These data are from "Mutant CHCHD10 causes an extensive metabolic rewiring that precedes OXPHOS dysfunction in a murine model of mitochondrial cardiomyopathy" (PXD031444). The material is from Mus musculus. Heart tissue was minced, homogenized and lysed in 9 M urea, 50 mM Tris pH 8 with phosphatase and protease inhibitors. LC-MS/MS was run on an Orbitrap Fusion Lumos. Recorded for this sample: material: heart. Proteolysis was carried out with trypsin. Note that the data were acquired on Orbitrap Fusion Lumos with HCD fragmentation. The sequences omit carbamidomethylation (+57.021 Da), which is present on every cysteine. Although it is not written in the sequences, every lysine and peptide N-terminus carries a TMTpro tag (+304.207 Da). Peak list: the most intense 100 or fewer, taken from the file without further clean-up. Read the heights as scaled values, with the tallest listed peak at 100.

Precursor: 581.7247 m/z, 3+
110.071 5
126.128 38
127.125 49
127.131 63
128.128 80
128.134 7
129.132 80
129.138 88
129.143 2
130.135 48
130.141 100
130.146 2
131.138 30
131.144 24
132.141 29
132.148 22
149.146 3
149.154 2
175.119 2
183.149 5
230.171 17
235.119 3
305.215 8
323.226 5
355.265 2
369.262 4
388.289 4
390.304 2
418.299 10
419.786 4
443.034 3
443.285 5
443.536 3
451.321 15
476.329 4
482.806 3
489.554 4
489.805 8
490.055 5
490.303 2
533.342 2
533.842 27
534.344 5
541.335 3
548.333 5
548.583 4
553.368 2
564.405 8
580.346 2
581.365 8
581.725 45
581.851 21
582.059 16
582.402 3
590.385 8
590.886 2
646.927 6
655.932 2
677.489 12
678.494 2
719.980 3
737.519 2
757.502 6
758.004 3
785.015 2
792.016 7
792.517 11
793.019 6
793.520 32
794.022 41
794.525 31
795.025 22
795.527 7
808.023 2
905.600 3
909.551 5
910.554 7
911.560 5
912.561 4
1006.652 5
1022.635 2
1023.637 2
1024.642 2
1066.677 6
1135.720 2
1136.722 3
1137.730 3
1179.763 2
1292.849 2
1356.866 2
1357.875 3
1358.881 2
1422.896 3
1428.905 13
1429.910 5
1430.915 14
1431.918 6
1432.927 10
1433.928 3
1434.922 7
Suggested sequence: KTLDILK [0.99]
Elemental formula: C62[13C]21H146N12[15N]6O20
Intensity explained: 68%
From protein: NADH dehydrogenase [ubiquinone] 1 alpha subcomplex subunit 5 (Ndufa5, Q9CPP6)
Protein positions: 30-36
Observed mass: 1742.152 Da
Ions assigned: 130.141 is reporter; 129.138 is reporter; 129.132 is reporter; 128.128 is reporter; 127.131 is reporter; 127.125 is reporter; 130.135 is reporter; 581.725 is prec^3+; 126.128 is reporter; 131.138 is reporter; 132.141 is reporter; 533.842 is b4^2+; 131.144 is reporter; 132.148 is reporter; 582.059 is prec^3+ isotope; 451.321 is y1; 677.489 is y3; 792.517 is y4; 590.385 is b5^2+; 564.405 is y2; 305.215 is whole tag; 128.134 is reporter; 1066.677 is b4; 646.927 is b6^2+; 1006.652 is y6; 534.344 is b4^2+ isotope; 369.262 is b1^2+; 419.786 is b2^2+; 476.329 is b3^2+; 905.600 is y5; 1179.763 is b5; 129.143 is reporter; 590.886 is b5^2+ isotope; 678.494 is y3 isotope; 130.146 is reporter; 1292.849 is b6; 737.519 is b1